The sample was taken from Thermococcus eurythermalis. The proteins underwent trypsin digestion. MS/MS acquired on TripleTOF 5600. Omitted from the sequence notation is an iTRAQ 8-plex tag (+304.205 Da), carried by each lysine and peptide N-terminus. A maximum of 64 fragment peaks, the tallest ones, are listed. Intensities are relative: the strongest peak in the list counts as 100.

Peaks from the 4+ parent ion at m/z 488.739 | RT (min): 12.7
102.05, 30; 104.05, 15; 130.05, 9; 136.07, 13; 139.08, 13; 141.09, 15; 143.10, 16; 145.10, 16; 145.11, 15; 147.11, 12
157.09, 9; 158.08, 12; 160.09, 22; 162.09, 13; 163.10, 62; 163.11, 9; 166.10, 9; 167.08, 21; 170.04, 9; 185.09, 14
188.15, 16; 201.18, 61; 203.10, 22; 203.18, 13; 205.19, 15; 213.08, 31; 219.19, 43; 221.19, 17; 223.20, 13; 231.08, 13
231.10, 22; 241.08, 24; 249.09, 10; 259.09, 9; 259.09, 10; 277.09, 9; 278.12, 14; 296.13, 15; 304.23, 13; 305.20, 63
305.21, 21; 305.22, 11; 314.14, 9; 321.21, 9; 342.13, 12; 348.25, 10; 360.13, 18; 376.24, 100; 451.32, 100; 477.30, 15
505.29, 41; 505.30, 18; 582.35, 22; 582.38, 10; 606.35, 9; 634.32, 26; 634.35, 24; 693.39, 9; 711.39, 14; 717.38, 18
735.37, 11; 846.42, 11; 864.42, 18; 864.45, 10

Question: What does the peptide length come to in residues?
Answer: Number of residues: 11.

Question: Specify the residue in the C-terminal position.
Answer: Lysine [K].

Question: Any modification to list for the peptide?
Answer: Yes, the peptide carries oxidation on M6.

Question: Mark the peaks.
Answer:
  451.32 y1
  582.35 y2
  711.39 y3
  376.24 b1
  505.29 b2
  634.32 b3
  735.37 b4
  864.42 b5
  693.39 y3-H2O
  846.42 b5-H2O
  348.25 a1
  477.30 a2
  104.05 immonium M
  305.21 cleaved tag

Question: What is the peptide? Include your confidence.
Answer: AEETEM(+15.99)TEEMK (99%)

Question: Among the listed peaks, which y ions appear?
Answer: y1, y2 and y3.

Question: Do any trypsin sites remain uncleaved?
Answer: Zero.